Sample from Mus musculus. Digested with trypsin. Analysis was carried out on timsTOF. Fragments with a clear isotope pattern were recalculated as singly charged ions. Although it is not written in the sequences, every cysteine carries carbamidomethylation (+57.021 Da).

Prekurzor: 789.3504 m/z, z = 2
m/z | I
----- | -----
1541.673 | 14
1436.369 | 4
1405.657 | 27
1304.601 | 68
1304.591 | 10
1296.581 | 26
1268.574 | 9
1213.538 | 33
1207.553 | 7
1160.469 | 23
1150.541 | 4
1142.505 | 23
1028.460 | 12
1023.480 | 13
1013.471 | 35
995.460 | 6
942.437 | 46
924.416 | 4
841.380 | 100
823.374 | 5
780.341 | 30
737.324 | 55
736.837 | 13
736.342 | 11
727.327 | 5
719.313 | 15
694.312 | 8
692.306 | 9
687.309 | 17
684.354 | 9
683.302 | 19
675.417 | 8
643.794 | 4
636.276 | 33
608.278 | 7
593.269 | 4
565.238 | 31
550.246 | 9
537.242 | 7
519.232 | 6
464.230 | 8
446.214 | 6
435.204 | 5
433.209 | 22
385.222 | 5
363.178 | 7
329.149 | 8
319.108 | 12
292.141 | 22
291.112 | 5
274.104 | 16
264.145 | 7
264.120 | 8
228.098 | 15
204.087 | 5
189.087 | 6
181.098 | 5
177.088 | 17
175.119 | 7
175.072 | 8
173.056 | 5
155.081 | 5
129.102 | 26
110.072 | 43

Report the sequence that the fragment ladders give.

Precursor record: m/z 789.3504 | charge 2+ | neutral mass 1576.686 Da.

With water plus a proton (19.018) as the starting point, the y ladder from the C-terminus reads:
y2 177.088: +158.070 = possibly A + S, or G + T (order not shown)
y3 264.120: +87.032 = S
y ion 550.246: +286.126 = an open gap
y ion 687.309: +137.063 = H
y ion 841.380: +154.071 = possibly G + P (order not shown)
y ion 942.437: +101.057 = T
y ion 1013.471: +71.034 = A
y ion 1150.541: +137.070 = H
y ion 1207.553: +57.012 = G
y ion 1304.601: +97.048 = P
y ion 1405.657: +101.056 = T
From the final y ion to the whole peptide (MH+): 172.04 = possibly D + G (order not shown)

Take a proton (1.007) as the start and read the b series from the N-terminus:
b2 173.056: +172.049 = possibly D + G (order not shown)
b3 274.104: +101.048 = T
b ion 565.238: +291.134 = possibly Q + Y (order not shown)
b ion 636.276: +71.038 = A
b ion 737.324: +101.048 = T
b ion 1028.460: +291.136 = possibly Q + Y (order not shown)
b ion 1142.505: +114.045 = a gap consistent with N, or G + G
b ion 1213.538: +71.033 = A

Joining the ladders at b 1213.538 and y 264.120: 101.04 = T

These singly charged ions give only part of the sequence: {172.049}TPGHAT{154.071}H{114.045}ATS{158.070}.

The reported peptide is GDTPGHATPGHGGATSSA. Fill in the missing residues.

GD accounts for the 172.049 gap (calc. 172.048).
PG accounts for the 154.071 gap (calc. 154.074).
GG accounts for the 114.045 gap (calc. 114.043).
SA accounts for the 158.070 gap (calc. 158.069).
The peptide's calculated mass is 1576.687 Da.

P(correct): 0.99
What each peak is:
110.072 imm H
155.081 internal PG
173.056 b2
175.072 internal SS
177.088 y2
189.087 internal TS
264.120 y3
274.104 b3
292.141 internal PGH
363.178 internal PGHA
464.230 internal PGHAT
537.242 a6
550.246 y7
565.238 b6
608.278 a7
636.276 b7
643.794 y15-H2O 2+
687.309 y8
692.306 b16-H2O 2+
719.313 b8-H2O
737.324 b8
780.341 precursor-H2O 2+
823.374 y10-H2O
841.380 y10
924.416 y11-H2O
942.437 y11
995.460 y12-H2O
1013.471 y12
1028.460 b11
1142.505 b13
1150.541 y13
1207.553 y14
1213.538 b14
1296.581 b15-H2O
1304.601 y15
1405.657 y16